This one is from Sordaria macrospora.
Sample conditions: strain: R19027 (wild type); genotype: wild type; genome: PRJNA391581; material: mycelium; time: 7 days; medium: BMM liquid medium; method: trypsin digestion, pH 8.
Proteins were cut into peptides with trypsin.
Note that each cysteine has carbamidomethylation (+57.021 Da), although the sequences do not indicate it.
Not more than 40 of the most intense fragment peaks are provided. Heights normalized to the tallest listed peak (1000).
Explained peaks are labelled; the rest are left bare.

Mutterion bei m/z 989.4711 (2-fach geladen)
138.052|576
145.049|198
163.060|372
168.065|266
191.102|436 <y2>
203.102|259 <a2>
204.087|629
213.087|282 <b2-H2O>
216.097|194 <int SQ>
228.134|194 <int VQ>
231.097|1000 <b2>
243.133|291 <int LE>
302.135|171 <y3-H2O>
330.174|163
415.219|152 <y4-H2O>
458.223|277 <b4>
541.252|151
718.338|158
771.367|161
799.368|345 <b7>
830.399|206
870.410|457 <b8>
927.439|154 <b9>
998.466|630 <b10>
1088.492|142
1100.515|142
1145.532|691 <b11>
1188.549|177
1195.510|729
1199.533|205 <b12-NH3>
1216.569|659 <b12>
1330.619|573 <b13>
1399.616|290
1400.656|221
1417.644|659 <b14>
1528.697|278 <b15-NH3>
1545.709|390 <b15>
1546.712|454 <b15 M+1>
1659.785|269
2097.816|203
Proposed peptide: TEVQFGHAGAFANSQLETA (almost certain)
Mods: none; Formula: C86H128N24O30; Monoisotopic mass: 1976.9228 Da; Precursor mass error: +2.4 ppm; Protein: ATP citrate synthase (acl1, A0A8S8ZNB4); Position in protein: 314-332; Measured neutral mass: 1976.928 Da; Peptide ends: one end was not made by the enzyme; Residues whose order the peaks leave open: T1-E2, V3-Q4, F5-H7, L16-E17, T18-A19